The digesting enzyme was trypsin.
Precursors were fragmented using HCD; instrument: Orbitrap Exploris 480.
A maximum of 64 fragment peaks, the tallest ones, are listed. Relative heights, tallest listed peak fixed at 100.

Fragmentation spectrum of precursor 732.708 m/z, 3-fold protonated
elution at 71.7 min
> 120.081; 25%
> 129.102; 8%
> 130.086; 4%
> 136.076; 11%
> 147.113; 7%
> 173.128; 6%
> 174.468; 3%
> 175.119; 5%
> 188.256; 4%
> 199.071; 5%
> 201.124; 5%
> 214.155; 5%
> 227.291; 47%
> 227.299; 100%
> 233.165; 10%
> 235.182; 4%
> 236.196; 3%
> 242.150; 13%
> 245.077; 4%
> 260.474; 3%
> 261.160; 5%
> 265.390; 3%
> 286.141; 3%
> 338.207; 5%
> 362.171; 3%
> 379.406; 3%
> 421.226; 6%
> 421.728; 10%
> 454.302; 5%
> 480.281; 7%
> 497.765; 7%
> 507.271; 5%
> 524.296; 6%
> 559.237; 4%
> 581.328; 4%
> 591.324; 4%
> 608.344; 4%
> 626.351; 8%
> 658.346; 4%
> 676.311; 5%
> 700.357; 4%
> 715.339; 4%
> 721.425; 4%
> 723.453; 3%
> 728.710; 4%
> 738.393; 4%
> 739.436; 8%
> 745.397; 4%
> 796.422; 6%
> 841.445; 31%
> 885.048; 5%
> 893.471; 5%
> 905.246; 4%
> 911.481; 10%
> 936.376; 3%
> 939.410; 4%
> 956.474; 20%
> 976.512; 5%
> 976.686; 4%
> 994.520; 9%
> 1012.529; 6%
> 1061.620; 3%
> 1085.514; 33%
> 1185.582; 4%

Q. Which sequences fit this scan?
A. QILVGDIGDTVEDPYTSFVK
ID confidence: secure, 99%

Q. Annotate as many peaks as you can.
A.
y1 147.11
y4 480.28
y5 581.33
y7 841.45
y7²⁺ 421.23
y8 956.47
y9 1085.51
b2 242.15
b4 454.30
b6 626.35
b7 739.44
b9 911.48
b10 1012.53
y1-H2O 129.10
y1-NH3 130.09
b3-NH3 338.21
b6-H2O 608.34
b7-H2O 721.43
b9-H2O 893.47
b10-H2O 994.52
a2 214.16
internal TV-CO 173.13
internal TV 201.12
internal ED 245.08
internal GDI 286.14
internal PYT 362.17
F immonium 120.08
Y immonium 136.08

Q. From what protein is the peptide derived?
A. Cofilin-2 (CFL2, Q9Y281), residues 54 to 73.

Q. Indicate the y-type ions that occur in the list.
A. y1, y4, y5, y7, y8 and y9.

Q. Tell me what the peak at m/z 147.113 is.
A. The peak at m/z 147.113 is assigned to y1, which represents the last residue (K), charge 1+.